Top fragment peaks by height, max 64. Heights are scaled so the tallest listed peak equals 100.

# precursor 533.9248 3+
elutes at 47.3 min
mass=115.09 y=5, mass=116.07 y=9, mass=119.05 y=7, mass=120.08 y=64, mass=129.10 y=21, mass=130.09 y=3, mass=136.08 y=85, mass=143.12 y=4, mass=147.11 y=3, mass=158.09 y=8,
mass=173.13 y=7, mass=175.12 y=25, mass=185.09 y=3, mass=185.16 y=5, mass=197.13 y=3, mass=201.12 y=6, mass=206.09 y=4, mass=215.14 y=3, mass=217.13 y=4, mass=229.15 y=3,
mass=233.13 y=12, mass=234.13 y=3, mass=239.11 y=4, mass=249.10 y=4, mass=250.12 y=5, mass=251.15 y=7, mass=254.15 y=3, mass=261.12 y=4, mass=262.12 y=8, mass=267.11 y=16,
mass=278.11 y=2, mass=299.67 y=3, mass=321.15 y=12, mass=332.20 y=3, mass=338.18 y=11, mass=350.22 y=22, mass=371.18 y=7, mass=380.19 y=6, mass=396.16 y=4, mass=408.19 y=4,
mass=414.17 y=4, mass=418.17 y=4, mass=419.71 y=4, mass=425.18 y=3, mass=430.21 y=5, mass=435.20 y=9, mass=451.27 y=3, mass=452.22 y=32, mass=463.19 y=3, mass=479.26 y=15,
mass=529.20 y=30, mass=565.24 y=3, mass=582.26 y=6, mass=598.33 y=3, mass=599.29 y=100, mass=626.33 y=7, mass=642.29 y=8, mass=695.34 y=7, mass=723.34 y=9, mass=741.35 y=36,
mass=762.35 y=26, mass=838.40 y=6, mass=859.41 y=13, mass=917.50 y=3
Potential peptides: {"VIHEFDPYFNYR": 0.99}
Chemical formula: C77H102N18O20 | Calculated mass: 1598.7518 Da | Error: +0.5 ppm | Explained intensity: 84% | Backbone bonds with an ion: 9 of 11 | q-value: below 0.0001 | Source protein: dolichyl-diphosphooligosaccharide--protein glycotransferase (PHATRDRAFT_55197, B7GE38) | Precursor neutral mass: 1598.753 Da | Order not shown by the fragments: V1-H3
Fragment assignments: 599.29 y4, 136.08 immonium Y, 120.08 immonium F, 741.35 b6, 452.22 y3, 529.20 int(HEFD), 762.35 y5, 175.12 y1, 350.22 b3, 267.11 int(HE), 479.26 b4, 859.41 y6, 233.13 int(PY-CO), 321.15 y2-NH3, 338.18 y2, 723.34 b6-H2O, 435.20 y3-NH3, 158.09 y1-NH3, 262.12 int(FN), 251.15 int(IH), 371.18 b6^2, 626.33 b5, 838.40 b7, 582.26 y4-NH3, 380.19 int(IHE), 185.16 a2, 250.12 int(NY-CO), 430.21 y6^2, 396.16 int(HEF-H2O), 419.71 b7^2, 249.10 int(HE-H2O), 408.19 int(PYF), 261.12 int(PY), 239.11 int(HE-CO), 414.17 int(HEF), 598.33 a5, 451.27 a4, 332.20 b3-H2O, 425.18 int(YFN), 278.11 int(NY)

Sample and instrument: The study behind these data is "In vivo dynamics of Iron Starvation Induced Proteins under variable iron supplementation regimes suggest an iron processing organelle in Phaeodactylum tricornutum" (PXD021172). The sample was taken from Phaeodactylum tricornutum. Experimental condition: material: cells. Proteolysis was carried out with trypsin. Data were collected on Q Exactive Plus.